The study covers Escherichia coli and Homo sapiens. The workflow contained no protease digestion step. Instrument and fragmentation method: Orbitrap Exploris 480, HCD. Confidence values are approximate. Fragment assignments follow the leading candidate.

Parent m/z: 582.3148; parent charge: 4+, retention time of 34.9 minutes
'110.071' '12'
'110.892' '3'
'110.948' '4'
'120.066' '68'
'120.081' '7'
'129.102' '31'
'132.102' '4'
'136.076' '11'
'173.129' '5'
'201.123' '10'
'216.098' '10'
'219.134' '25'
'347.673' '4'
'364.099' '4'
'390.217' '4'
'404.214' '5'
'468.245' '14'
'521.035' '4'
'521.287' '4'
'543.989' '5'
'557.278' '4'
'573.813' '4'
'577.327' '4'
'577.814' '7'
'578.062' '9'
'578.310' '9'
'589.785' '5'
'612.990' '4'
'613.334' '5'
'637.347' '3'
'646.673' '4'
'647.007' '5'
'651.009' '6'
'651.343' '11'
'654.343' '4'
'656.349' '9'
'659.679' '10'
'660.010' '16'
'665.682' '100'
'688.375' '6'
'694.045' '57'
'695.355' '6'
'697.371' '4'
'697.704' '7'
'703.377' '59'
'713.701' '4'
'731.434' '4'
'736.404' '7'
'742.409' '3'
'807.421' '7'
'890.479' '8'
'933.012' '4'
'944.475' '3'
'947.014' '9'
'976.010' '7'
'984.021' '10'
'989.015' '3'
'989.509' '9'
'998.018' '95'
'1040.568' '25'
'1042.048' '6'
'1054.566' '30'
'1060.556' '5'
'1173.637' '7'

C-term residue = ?
Threonine (T).

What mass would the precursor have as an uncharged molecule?
By the relation M = (m/z − 1.00728) × 4, M is 2325.230 Da.

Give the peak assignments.
110.071  Imm-H
120.066  y1
120.081  Imm-F
201.123  y2-H2O
216.098  b2
219.134  y2
347.673  b6 2+
404.214  b7 2+
468.245  b8 2+
557.278  b5
577.814  prec-H2O 4+
578.062  prec-NH3 4+
578.310  prec-NH3 4+ isotope
589.785  b11 2+
612.990  b16 3+
646.673  b17 3+
647.007  b17 3+ isotope
665.682  b18 3+
703.377  b19 3+
736.404  b20 3+
807.421  b7
989.015  b18-H2O 2+
989.509  b18-NH3 2+
998.018  b18 2+
1054.566  b19 2+

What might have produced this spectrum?
SQNARHLQGGEKQRVFTGIVT [confident, 99%]

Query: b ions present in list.
b2, b5, b6, b7, b8, b11, b16, b17, b18, b19 and b20.

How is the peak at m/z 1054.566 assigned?
m/z 1054.566 is assigned as b19 2+, that is, the first 19 residues (SQNARHLQGGEKQRVFTGI), charge 2+.

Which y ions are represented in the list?
y1 and y2.